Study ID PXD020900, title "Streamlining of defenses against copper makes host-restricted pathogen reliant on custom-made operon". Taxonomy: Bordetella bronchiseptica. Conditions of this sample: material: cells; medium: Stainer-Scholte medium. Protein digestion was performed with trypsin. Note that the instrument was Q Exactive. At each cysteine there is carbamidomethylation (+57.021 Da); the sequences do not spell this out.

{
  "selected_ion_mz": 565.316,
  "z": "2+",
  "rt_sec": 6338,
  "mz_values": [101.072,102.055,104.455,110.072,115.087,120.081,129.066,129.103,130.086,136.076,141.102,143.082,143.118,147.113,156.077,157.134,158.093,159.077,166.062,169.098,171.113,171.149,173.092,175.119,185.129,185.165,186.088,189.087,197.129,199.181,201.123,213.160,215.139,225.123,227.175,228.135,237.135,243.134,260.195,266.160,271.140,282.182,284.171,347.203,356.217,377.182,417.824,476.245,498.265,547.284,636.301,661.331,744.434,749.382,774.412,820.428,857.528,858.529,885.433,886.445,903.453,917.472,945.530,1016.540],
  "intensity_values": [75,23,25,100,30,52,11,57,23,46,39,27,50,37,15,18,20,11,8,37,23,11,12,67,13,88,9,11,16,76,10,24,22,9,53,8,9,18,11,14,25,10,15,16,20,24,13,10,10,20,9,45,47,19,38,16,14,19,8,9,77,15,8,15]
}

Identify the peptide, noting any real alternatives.
1. ILEINAEATR | very high, 99%

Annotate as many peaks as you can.
- immonium E, 102.055
- y1-NH3, 158.093
- y1, 175.119
- a2, 199.181
- b2, 227.175
- y3, 347.203
- b3, 356.217
- y4, 476.245
- y5, 547.284
- y6, 661.331
- y7, 774.412
- y8-H2O, 885.433
- y8, 903.453
- y9, 1016.540

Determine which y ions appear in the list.
y1, y3, y4, y5, y6, y7, y8 and y9.

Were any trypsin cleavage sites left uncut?
No missed cleavages.

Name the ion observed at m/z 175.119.
m/z 175.119 is assigned as y1, that is, the last residue (R), charge 1+.

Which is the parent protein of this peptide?
Uroporphyrinogen decarboxylase (hemE, Q7WEN2), residues 182 to 191.